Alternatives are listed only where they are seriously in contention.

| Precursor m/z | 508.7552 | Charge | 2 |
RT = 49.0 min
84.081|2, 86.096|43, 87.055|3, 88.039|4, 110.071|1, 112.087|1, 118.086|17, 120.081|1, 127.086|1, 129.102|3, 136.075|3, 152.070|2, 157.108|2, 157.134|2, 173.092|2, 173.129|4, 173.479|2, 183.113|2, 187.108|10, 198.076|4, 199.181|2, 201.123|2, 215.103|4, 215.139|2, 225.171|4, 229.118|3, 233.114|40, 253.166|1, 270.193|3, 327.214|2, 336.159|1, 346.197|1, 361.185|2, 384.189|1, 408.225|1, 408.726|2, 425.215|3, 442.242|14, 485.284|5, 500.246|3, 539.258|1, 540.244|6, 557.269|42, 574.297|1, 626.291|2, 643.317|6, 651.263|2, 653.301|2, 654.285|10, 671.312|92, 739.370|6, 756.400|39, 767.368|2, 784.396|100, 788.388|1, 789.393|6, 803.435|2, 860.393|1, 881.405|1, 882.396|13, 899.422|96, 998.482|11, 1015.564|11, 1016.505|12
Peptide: RLGDDNIDV
Assignment confidence: 99%
Modifications: none; Chemical formula: C41H69N13O17; Calculated mass: 1015.4934 Da; Precursor error: +2.4 ppm; Backbone bonds with an ion: 8 of 8; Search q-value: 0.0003; Source protein: HEAT repeat-containing protein 1 (HEATR1, Q9H583); Protein positions: 525-533; Neutral mass: 1015.496 Da; Order not fixed by the main ion series: none
Peak identities: immonium L/I at 86.096, immonium N at 87.055, immonium D at 88.039, immonium R-NH3 at 112.087, y1 at 118.086, internal-ID-CO at 201.123, y2-H2O at 215.103, internal-ID at 229.118, y2 at 233.114, b2-NH3 at 253.166, b2 at 270.193, b3 at 327.214, b6 2+ at 336.159, y3 at 346.197, b7-NH3 2+ at 384.189, b4-NH3 at 425.215, b4 at 442.242, precursor-NH3 2+ at 500.246, b5-H2O at 539.258, b5-NH3 at 540.244, b5 at 557.269, a6 at 643.317, b6-H2O at 653.301, b6-NH3 at 654.285, b6 at 671.312, a7 at 756.400, b7-NH3 at 767.368, b7 at 784.396, y8 at 860.393, b8-H2O at 881.405, b8-NH3 at 882.396, b8 at 899.422, precursor at 1016.505

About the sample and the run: Organism of origin: Homo sapiens. The sample: run type: fraction series; strain: SK-N-MC expressing HLA-A*02:01; material: cells; health: Ewing sarcoma; treatment: untreated; extract: HLA class I peptides (bb7.2 immunoprecipitation); fraction: 6. No protease was used to prepare these peptides. The experiment used Orbitrap Fusion as its mass spectrometer.